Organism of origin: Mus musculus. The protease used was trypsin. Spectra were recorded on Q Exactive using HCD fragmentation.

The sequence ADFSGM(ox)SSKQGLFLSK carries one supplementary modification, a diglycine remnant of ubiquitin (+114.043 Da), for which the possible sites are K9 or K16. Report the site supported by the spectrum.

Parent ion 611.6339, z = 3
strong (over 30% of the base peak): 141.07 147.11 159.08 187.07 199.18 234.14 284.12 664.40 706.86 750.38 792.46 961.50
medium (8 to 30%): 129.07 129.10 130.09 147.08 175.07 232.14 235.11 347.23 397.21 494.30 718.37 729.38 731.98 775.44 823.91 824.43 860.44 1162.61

Assigned site K9: ADFSGM(ox)SSK(gg)QGLFLSK. Placement on K9 fits y2 at 234.14, y6 at 664.40 and y7 at 792.46; placement on K16 does not.

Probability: 0.99
Peak annotations: 129.10 y1-H2O, 130.09 y1-NH3, 147.08 int. SS-CO, 147.11 y1, 159.08 a2, 175.07 int. SS, 187.07 b2, 234.14 y2, 235.11 int. FS, 347.23 y3, 494.30 y4, 664.40 y6, 706.86 y12²⁺, 750.38 y13²⁺, 775.44 y7-NH3, 792.46 y7, 823.91 y14²⁺